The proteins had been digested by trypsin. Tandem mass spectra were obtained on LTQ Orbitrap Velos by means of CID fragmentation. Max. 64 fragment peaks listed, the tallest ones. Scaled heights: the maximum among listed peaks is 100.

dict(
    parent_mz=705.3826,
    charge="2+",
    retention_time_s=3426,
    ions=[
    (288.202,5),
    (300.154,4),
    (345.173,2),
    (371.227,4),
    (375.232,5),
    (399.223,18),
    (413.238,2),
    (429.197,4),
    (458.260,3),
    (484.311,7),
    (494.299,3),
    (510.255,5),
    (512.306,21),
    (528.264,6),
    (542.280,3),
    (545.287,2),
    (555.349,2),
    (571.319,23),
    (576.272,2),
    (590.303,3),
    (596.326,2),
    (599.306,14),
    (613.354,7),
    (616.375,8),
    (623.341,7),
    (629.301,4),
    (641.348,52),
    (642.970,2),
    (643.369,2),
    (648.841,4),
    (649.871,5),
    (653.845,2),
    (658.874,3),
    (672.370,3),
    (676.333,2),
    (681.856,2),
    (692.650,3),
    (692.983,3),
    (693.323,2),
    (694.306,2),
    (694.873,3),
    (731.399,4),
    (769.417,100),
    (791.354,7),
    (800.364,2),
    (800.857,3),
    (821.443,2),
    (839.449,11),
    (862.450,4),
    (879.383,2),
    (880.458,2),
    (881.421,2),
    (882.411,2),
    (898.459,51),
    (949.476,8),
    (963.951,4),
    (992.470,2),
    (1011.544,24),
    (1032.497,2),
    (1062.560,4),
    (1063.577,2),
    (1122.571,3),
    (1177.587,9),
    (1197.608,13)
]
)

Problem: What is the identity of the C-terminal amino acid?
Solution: Arginine (R).

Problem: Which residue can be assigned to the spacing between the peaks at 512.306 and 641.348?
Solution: Observed 129.042, residue mass 129.043, matched to glutamine (Q) with deamidation.

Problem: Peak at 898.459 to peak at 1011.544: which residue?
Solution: The gap is 113.085, which matches leucine or isoleucine (L/I), residue mass 113.084.

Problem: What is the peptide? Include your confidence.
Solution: {"IVGEIQ[Deamidated]PTPGQ[Deamidated]LR": "99%"}

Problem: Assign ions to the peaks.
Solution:
  288.202 y2
  571.319 y5
  672.370 y6
  769.417 y7
  898.459 y8
  1011.544 y9
  1197.608 y11
  599.306 y11^2
  648.841 y12^2
  399.223 b4
  512.306 b5
  641.348 b6
  839.449 b8
  1122.571 b11
  590.303 y11-H2O^2
  494.299 b5-H2O
  623.341 b6-H2O
  821.443 b8-H2O
  371.227 a4
  484.311 a5
  613.354 a6
  300.154 GEI internal
  429.197 GEIQ[Deamidated] internal

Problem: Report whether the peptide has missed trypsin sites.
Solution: No missed cleavages.

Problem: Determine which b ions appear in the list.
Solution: b4, b5, b6, b8 and b11.